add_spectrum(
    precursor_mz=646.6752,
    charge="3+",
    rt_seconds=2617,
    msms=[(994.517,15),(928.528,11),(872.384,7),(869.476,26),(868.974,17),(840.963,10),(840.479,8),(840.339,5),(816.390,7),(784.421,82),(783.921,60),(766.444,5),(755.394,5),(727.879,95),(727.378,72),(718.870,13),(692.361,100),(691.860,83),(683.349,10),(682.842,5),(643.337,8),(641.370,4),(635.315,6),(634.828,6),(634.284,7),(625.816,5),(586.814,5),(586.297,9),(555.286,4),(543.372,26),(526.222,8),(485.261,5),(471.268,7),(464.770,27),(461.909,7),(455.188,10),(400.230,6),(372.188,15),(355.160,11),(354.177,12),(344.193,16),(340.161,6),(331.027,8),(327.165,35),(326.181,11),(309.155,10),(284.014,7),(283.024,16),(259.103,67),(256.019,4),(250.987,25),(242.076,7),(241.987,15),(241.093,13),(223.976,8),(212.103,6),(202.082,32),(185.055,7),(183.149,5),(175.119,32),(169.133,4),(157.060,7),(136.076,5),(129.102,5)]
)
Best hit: SNGLIAPNQDAQADVLRR
Match probability: 0.99
Close rivals: none
Chemical formula: C80H136N28O28
Mass error: -2.1 ppm
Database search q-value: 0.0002
From protein: Polyketide synthase Pks13 (pks13, I6X8D2)
Protein positions: 388-405
Taxon: Mycobacterium tuberculosis
Precursor neutral mass: 1937.004 Da
Ions assigned: y(12)(2+) M+1 692.36, y(13)(2+) M+1 727.88, y(12)(2+) 691.86, y(14)(2+) M+1 784.42, y(13)(2+) 727.38, b(3) 259.10, y(14)(2+) 783.92, y(1) 175.12, b(2) 202.08, y(8)(2+) 464.77, y(16)(2+) M+1 869.48, y(4) 543.37, y(16)(2+) 868.97, a(4) 344.19, b(4) 372.19, b(3)-H2O 241.09, y(13)-NH3(2+) 718.87, b(4)-H2O 354.18, y(8) 928.53, b(4)-NH3 355.16, y(12)-NH3(2+) 683.35, internal PNQD 455.19, y(11)(2+) 643.34, internal PNQDA 526.22, b(2)-NH3 185.06, b(3)-NH3 242.08, internal PN 212.10, internal PNQ 340.16, y(5)-NH3 641.37

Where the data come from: In terms of species, the sample is from Mycobacterium tuberculosis TBR27. Membrane fractions pelleted, SDS-PAGE short run, in-gel trypsin digestion; nanoLC on C18 column, 150 min gradient, Q Exactive DDA, HCD. The sample: material: inner membrane domain fraction; medium: Middlebrook 7H9 with OADC. The proteins had been digested by trypsin. Acquisition instrument: Q Exactive.